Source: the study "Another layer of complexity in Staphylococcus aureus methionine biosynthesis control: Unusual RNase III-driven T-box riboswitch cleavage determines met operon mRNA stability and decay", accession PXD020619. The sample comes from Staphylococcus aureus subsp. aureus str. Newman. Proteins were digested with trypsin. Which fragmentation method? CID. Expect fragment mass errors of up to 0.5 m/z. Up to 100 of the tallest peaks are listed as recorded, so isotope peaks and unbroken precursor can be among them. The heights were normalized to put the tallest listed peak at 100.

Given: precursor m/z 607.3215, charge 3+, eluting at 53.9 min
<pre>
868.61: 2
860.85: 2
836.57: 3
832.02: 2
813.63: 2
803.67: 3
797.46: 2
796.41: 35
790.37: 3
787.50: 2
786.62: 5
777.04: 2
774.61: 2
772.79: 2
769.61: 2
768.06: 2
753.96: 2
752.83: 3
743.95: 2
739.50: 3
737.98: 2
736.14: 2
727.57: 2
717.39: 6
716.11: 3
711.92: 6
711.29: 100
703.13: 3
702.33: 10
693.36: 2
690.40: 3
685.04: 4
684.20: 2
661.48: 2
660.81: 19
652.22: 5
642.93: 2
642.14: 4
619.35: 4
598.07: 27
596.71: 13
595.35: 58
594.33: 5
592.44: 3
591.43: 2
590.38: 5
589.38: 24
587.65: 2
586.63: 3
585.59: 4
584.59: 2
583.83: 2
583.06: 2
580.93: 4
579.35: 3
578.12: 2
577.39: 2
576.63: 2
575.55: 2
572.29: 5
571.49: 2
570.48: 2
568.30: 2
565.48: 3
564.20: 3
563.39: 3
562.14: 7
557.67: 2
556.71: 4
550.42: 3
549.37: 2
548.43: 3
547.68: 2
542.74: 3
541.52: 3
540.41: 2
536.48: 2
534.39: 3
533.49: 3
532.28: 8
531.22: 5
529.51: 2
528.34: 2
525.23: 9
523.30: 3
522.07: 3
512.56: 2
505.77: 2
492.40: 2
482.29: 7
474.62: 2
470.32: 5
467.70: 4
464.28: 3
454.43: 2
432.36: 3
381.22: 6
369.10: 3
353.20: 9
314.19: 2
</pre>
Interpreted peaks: y(5) at 598.07 | y(10)(2+) at 596.71 | y(11)(2+) at 660.81 | y(12)(2+) at 711.29 | y(14)(2+) at 796.41 | y(12)-18(2+) at 702.33
Likeliest peptide: EVGLTQEEAK[Label:13C(6)15N(2)]EQTALR[Label:13C(6)15N(4)]
ID confidence: 99%
PTMs: a heavy SILAC label on K10 and a heavy SILAC label on R16 | Molecular formula: C63[13C]12H128N16[15N]6O29 | Theoretical neutral mass: 1818.9442 Da | Intensity explained: 36% | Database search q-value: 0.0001 | From protein: UPF0291 protein SAV1341 (SAV1341, P60074) | Location: 20-35 | Organism: Staphylococcus aureus